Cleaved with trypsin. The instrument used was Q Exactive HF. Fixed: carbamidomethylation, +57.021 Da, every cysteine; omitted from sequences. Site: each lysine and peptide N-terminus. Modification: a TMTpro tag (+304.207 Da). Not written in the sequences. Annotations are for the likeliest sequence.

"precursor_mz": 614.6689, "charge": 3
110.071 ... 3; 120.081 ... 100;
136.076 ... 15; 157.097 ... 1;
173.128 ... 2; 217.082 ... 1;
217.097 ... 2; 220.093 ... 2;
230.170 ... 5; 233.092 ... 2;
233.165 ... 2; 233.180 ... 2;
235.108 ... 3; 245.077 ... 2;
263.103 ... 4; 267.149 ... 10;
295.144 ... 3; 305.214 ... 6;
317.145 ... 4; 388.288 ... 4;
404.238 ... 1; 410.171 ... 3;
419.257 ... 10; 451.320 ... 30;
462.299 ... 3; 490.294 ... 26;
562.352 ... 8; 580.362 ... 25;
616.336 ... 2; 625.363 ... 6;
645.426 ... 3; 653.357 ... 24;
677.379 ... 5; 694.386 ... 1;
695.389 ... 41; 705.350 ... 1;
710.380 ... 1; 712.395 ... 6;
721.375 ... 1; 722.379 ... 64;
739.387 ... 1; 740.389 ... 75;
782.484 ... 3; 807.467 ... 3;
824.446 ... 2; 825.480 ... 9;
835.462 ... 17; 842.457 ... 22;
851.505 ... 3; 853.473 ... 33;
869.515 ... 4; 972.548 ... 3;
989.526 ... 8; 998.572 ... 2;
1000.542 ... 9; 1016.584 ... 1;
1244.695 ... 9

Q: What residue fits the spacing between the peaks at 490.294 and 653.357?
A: For a gap of 163.063, the match is tyrosine (Y), with residue mass 163.063.

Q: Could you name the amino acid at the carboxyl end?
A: Lysine, i.e. K.

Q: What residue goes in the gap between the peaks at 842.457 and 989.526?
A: It works out to 147.069, which fits phenylalanine (F) (residue mass 147.068).

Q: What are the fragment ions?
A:
ion	m/z
y1	451.320
y2	580.362
y3	695.389
y4	842.457
y5	989.526
b1	419.257
b2	490.294
b3	653.357
b4	740.389
b5	853.473
b6	1000.542
y2-H2O	562.352
y3-H2O	677.379
y4-H2O	824.446
b4-H2O	722.379
b5-H2O	835.462
a2	462.299
a3	625.363
a4	712.395
a5	825.480
a6	972.548
DE-CO internal	217.082
AY internal	235.108
DE internal	245.077
FD internal	263.103
FF-CO internal	267.149
FF internal	295.144
FFD internal	410.171
Imm-F	120.081
Imm-Y	136.076
whole tag	305.214

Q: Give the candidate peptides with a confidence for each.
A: NAYSIFFDEK - 99%